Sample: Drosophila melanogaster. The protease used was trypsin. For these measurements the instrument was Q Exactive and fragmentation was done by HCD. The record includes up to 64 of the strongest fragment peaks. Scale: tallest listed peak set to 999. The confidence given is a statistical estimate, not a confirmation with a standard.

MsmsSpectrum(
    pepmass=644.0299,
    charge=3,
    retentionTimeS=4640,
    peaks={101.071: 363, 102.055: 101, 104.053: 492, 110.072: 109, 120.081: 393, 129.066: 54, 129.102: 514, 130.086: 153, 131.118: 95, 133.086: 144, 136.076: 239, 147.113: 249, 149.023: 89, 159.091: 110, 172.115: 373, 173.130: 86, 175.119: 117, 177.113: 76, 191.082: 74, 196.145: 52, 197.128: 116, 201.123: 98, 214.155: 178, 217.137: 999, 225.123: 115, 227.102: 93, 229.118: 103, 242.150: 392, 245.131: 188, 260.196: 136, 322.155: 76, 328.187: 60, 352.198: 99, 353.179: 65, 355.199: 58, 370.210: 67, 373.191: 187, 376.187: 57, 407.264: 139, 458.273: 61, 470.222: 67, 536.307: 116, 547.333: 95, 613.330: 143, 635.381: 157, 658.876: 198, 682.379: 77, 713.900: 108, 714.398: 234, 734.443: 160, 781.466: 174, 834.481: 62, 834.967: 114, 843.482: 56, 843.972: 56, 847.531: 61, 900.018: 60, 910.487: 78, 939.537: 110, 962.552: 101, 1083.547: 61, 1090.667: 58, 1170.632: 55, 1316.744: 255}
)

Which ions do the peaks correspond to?
147.11 y1 +K, 260.20 y2 +I, 407.26 y3 +F, 536.31 y4 +E, 635.38 y5 +V, 734.44 y6 +V, 847.53 y7 +I, 962.55 y8 +D, 1316.74 y11 +PEK, 658.88 y11^2+, 843.48 y14^2+ +QIQ, 900.02 y15^2+ +L, 245.13 b2 +ML, 373.19 b3 +Q, 1083.55 b9, 129.10 y1-H2O, 130.09 y1-NH3, 713.90 y12-H2O^2+, 714.40 y12-NH3^2+, 834.97 y14-NH3^2+, 217.14 a2, 201.12 int DI-CO, 214.16 int LQ-CO, 227.10 int PE, 229.12 int DI, 242.15 int LQ, 328.19 int DIV, 355.20 int PEK, 370.21 int QIQ, 376.19 int VEF, 470.22 int PEKD, 682.38 int PEKDIV, 101.07 Imm-Q, 102.06 Imm-E, 104.05 Imm-M, 120.08 Imm-F

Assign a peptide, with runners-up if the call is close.
1. MLQIQPEKDIVVEFIK (confident)

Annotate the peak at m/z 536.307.
m/z: 536.307 | Ion: y4 | Description: the last 4 residues (EFIK), charge 1+

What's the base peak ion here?
The ion observed at m/z 217.137 is a2. It represents the first 2 residues (ML), charge 1+, minus CO.

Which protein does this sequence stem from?
Pre-mRNA-splicing factor 38 (Prp38, Q7JVL3), residues 77 to 92.

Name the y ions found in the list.
y1, y2, y3, y4, y5, y6, y7, y8, y11, y14 and y15.